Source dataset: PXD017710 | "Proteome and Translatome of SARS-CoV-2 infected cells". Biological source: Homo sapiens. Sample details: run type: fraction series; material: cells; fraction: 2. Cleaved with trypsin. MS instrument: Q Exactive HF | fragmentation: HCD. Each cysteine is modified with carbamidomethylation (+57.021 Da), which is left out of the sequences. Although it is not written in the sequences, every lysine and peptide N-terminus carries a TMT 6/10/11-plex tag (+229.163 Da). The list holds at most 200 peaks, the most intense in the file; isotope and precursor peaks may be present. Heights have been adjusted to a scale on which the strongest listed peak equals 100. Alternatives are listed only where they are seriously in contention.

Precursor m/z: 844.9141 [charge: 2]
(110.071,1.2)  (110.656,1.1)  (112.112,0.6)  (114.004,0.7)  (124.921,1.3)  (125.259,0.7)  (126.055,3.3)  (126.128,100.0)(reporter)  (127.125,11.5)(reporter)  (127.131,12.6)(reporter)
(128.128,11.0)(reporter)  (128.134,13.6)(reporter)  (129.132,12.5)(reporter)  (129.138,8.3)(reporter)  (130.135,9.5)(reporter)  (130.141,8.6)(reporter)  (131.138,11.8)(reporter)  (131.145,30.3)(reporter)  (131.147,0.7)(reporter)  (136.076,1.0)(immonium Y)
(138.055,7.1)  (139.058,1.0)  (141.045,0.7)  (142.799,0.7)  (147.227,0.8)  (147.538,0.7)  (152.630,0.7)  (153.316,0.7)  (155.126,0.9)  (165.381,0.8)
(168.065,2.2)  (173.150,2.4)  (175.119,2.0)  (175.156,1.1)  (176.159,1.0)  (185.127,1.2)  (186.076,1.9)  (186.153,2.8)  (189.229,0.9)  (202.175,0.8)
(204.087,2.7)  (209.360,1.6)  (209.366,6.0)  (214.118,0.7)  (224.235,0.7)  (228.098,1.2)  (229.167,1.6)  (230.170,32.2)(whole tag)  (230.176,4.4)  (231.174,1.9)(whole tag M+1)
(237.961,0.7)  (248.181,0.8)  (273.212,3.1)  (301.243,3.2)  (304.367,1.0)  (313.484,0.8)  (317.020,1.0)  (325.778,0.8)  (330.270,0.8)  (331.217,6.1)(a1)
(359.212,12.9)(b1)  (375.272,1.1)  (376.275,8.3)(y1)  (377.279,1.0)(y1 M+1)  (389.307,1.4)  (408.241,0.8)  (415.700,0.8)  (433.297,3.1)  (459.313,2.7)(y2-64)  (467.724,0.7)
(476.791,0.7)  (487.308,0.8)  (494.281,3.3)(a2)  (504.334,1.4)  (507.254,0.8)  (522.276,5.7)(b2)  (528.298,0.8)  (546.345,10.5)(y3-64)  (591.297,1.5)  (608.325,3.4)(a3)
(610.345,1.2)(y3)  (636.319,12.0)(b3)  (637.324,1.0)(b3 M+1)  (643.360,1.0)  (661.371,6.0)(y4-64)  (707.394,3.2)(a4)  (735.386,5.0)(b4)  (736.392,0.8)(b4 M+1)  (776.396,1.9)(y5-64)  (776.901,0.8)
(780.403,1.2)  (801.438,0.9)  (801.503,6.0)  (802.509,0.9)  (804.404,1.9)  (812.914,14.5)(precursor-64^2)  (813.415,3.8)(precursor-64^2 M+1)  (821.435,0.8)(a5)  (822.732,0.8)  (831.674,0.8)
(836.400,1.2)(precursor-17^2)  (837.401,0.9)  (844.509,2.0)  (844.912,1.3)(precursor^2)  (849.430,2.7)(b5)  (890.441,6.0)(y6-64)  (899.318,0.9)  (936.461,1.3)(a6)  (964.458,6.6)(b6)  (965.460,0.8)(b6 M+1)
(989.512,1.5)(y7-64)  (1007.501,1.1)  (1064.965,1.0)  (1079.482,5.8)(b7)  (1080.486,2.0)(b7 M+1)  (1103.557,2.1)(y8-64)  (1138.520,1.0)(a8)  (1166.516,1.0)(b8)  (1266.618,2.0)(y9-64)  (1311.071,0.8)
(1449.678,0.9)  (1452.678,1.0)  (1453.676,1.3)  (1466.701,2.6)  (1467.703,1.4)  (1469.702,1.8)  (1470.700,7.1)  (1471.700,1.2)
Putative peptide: EYNVNDDSM[+15.9949]K
Confidence in the match: secure, 99%
Also possible: none found
Modifications: oxidation on M9
Calculated monoisotopic mass: 1687.8129 Da
Precursor error: +0.4 ppm
Share of listed intensity explained: 77%
Bond coverage: 9 of 9
Protein: Helicase-like transcription factor (HLTF, Q14527)
Taxon: Homo sapiens
Measured neutral mass: 1687.814 Da